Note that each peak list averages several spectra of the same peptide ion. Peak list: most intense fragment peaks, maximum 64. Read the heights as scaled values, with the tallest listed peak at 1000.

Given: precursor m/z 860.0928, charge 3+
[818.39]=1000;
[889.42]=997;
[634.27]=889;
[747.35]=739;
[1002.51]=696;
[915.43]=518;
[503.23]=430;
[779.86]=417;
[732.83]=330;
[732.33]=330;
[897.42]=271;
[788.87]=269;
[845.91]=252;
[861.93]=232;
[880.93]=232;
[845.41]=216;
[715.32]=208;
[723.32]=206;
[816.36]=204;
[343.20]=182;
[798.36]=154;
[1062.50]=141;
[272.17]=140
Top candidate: LAENDTATVFANDTILAALMC(+57.02)APR - secure
PTMs: carbamidomethylation on C21 | Chemical formula: C110H180N30O37S2 | Calculated monoisotopic mass: 2577.2567 Da | Backbone bonds with an ion: 12 of 23
Annotated peaks:
[818.39]=1000 = y7;
[889.42]=997 = y8;
[634.27]=889 = y5;
[747.35]=739 = y6;
[1002.51]=696 = y9;
[915.43]=518 = b9;
[503.23]=430 = y4;
[779.86]=417 = unknown;
[732.83]=330 = unknown;
[732.33]=330 = unknown;
[897.42]=271 = b9-H2O;
[788.87]=269 = unknown;
[845.91]=252 = unknown;
[861.93]=232 = unknown;
[880.93]=232 = unknown;
[845.41]=216 = unknown;
[715.32]=208 = b7;
[723.32]=206 = unknown;
[816.36]=204 = b8;
[343.20]=182 = y3;
[798.36]=154 = b8-H2O;
[1062.50]=141 = b10;
[272.17]=140 = y2

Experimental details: The sample was taken from Zea mays. Dissociation method: CID.